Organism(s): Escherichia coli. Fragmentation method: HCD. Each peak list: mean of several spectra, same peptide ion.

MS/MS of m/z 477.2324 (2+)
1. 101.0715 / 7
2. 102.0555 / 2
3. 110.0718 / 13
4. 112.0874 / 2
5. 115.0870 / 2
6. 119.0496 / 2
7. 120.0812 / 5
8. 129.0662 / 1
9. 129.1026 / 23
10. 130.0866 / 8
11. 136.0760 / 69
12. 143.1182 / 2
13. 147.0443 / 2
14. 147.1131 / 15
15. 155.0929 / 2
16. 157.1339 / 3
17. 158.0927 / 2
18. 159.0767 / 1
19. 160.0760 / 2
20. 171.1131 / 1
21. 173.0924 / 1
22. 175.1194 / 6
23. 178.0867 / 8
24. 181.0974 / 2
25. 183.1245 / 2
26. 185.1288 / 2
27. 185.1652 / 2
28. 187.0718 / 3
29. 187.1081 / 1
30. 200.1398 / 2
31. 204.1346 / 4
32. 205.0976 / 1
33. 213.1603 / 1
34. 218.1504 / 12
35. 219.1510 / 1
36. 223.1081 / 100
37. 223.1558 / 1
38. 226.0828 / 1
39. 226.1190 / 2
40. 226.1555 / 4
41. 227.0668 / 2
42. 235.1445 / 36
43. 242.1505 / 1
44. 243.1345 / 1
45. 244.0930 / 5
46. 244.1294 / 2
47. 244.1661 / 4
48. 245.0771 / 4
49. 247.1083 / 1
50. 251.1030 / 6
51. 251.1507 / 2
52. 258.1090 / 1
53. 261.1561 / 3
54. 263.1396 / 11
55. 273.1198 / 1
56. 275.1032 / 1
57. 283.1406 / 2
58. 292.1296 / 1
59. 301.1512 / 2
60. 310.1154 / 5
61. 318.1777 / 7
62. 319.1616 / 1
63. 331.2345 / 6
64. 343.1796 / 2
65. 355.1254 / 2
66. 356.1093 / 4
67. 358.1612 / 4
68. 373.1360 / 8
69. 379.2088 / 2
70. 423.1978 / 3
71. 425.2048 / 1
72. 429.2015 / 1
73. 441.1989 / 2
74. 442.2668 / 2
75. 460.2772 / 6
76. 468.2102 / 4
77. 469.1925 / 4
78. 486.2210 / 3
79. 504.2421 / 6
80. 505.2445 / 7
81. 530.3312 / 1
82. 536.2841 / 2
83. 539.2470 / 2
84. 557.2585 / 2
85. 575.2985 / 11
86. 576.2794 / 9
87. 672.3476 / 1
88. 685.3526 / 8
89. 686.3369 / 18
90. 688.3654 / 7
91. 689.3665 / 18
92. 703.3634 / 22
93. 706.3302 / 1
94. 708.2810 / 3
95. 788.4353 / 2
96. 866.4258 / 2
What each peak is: y1+ +K at 147.11, y2+ +A at 218.15, y3+ +L at 331.23, y4+ +E at 460.28, y5+ +D at 575.30, y6+ +Q at 703.36, y7+ +Y at 866.43, b2+ +SY at 251.10, y1-H2O+ at 129.10, y1-NH3+ at 130.09, y2-H2O+ at 200.14, y4-H2O+ at 442.27, y6-H2O+ at 685.35, y6-NH3+ at 686.34, y6-H2O++ at 343.18, y7-NH3++ at 425.20, a2+ at 223.11, int(LA-CO) at 157.13, int(LA) at 185.13, int(DE-H2O) at 227.07, int(EL) at 243.13, int(QD) at 244.09, int(DE) at 245.08, int(YQ) at 292.13, int(QDE-H2O) at 355.13, int(DEL) at 358.16, int(QDE) at 373.14, int(DELA) at 429.20, int(QDEL) at 486.22, imm Q at 101.07, imm E at 102.06, imm Y at 136.08, y2+ iso1 at 219.15
Rank 1: SYQDELAK (confidence 99%)
Modified residues: none
Molecular formula: C41H64N10O16
Theoretical neutral mass: 952.4502 Da
Share of listed intensity explained: 60%
Order not shown by the fragments: none